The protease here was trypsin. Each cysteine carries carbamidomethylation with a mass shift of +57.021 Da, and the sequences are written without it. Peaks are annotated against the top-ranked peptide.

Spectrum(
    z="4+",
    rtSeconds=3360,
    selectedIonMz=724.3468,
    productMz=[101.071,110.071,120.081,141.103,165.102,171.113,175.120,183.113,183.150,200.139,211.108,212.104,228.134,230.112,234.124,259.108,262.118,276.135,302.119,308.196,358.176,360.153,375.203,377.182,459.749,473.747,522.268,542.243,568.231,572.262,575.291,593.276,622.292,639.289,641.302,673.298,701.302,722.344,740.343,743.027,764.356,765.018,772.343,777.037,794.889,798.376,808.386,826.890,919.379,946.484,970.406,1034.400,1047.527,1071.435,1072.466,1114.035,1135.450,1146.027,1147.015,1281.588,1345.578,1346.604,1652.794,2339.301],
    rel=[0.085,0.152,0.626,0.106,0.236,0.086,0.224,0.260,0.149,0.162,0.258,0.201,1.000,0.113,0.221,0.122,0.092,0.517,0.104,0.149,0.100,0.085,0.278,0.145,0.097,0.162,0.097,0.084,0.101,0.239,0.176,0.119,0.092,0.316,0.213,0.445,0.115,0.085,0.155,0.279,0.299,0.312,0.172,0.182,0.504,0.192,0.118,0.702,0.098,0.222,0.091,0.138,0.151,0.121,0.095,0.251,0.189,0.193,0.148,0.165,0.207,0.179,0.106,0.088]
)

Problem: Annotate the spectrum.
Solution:
y1+ +R: 175.12
y4+ +HME: 572.26
y5+ +E: 701.30
y6+ +A: 772.34
y7+ +M(+15.99): 919.38
y8+ +D: 1034.40
y9+ +T: 1135.45
y9++: 568.23
y11+ +PI: 1345.58
y11++: 673.30
y14+ +PPI: 1652.79
y14++: 826.89
y20++: 1146.03
y20+++: 764.36
b2+ +IN: 228.13
b3+ +F: 375.20
y8-CH4SO+: 970.41
y11-CH4SO+: 1281.59
y11-CH4SO++: 641.30
y14-CH4SO++: 794.89
y20-CH4SO++: 1114.04
b2-NH3+: 211.11
b3-NH3+: 358.18
a2+: 200.14
QT-H2O internal: 212.10
QT internal: 230.11
NF-CO internal: 234.12
NF internal: 262.12
FQ internal: 276.14
PGM(+15.99) internal: 302.12
PPI internal: 308.20
FQT internal: 377.18
PGM(+15.99)LSH internal: 639.29
immonium Q: 101.07
immonium H: 110.07
immonium F: 120.08

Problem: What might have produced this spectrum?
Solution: INFQTPGM(+15.99)LSHPPIPITDM(+15.99)AEHMER (confidence 0.98)

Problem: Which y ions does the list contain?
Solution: y1, y4, y5, y6, y7, y8, y9, y11, y14 and y20.